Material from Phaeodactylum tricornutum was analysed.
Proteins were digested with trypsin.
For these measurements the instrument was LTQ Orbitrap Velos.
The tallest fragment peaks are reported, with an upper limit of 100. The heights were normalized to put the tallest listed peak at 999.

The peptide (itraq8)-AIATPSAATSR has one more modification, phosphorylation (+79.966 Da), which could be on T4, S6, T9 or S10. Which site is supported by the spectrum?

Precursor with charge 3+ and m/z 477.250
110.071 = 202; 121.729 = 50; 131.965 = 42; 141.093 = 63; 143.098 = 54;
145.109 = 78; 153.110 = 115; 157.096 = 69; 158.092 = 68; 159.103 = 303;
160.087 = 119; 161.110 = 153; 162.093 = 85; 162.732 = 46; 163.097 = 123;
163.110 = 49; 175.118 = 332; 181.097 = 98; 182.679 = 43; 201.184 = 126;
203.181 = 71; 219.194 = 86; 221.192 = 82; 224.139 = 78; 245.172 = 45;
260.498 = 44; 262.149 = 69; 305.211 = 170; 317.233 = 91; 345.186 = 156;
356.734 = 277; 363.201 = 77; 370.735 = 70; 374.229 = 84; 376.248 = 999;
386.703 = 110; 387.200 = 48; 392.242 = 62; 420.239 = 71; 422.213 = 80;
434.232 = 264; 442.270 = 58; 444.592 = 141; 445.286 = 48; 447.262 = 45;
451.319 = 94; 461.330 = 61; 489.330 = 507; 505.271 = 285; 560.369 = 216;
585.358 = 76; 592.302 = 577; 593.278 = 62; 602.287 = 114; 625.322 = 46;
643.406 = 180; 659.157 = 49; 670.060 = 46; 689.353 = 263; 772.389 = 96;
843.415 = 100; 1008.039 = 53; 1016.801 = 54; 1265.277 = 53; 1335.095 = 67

Ion(s) y6 at 592.302 and y7 at 689.353: match for T4, no match for S6. On the basis of y4 at 434.232, y5 at 505.271 and y6 at 592.302, the site that fits is T4, not T9. For y4 at 434.232, y5 at 505.271 and y6 at 592.302, T4 gives a match and placement on S10 gives none. It is on T4, making the peptide (itraq8)-AIAT(ph)PSAATSR.

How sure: very strong
Matched peaks: 376.248 = b1, 592.302 = y6, 489.330 = b2, 175.118 = y1, 505.271 = y5, 434.232 = y4, 689.353 = y7, 560.369 = b3, 643.406 = b4-H3PO4, 305.211 = whole tag, 345.186 = y7(2+), 444.592 = p-H3PO4(3+), 386.703 = y8-H3PO4(2+), 772.389 = y8-H3PO4, 422.213 = y9-H3PO4(2+), 363.201 = y3, 262.149 = y2, 158.092 = y1-NH3